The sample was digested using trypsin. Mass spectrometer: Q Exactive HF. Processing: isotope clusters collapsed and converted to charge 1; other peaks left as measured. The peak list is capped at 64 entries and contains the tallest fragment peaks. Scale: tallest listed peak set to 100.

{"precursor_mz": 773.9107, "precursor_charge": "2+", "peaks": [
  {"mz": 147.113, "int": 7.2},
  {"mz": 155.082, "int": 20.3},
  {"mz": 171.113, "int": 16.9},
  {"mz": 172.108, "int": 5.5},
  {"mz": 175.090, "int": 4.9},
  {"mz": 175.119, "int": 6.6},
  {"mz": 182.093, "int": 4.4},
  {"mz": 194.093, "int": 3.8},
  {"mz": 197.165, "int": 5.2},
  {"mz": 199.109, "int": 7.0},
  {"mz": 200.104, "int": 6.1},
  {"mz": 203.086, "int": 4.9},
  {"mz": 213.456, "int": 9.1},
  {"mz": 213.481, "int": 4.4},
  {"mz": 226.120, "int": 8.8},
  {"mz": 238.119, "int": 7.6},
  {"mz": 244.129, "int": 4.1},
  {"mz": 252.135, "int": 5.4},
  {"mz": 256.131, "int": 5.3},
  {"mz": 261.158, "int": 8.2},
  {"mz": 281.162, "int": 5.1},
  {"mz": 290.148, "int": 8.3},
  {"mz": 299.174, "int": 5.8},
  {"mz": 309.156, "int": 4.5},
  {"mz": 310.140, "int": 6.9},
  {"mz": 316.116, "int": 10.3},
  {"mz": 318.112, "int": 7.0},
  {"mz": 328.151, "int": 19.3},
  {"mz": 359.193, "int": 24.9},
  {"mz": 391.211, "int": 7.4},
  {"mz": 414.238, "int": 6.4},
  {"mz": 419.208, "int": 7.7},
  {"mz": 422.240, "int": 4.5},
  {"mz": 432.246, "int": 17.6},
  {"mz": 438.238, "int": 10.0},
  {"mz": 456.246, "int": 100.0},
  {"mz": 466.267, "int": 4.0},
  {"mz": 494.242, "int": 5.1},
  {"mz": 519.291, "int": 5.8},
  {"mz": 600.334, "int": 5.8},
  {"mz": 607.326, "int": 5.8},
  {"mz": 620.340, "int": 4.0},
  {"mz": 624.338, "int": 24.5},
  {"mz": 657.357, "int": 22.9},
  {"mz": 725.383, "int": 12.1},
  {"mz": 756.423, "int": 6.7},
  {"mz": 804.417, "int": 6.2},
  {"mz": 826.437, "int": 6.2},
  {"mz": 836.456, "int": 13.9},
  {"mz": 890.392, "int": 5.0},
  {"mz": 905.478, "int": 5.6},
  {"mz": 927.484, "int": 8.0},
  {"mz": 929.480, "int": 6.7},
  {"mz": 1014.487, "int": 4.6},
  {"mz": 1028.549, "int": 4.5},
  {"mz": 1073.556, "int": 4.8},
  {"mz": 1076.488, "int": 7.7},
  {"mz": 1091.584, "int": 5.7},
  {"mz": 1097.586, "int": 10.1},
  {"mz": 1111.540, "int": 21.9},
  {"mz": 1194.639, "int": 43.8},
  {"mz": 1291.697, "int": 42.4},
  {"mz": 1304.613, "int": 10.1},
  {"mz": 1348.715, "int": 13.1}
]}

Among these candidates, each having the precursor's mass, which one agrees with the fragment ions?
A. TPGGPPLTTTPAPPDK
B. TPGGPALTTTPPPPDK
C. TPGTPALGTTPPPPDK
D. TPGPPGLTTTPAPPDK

(D)
Tally of matched b and y ions: 13 for A, 8 for B, 8 for C and 15 for D.

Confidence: 0.99
Assignments:
mz,ion
147.11,y1
359.19,y3
456.25,y4
624.34,y6
725.38,y7
826.44,y8
927.48,y9
1097.59,y11
1194.64,y12
1291.70,y13
1348.72,y14
199.11,b2
256.13,b3
620.34,b7
1091.58,b12
244.13,y2-H2O
438.24,y4-H2O
238.12,b3-H2O
804.42,b9-H2O
905.48,b10-H2O
1073.56,b12-H2O
171.11,a2
155.08,internal PG
252.14,internal PGP
309.16,internal GPPG
310.14,internal PPD
466.27,internal PPGLT
519.29,internal PGPPGL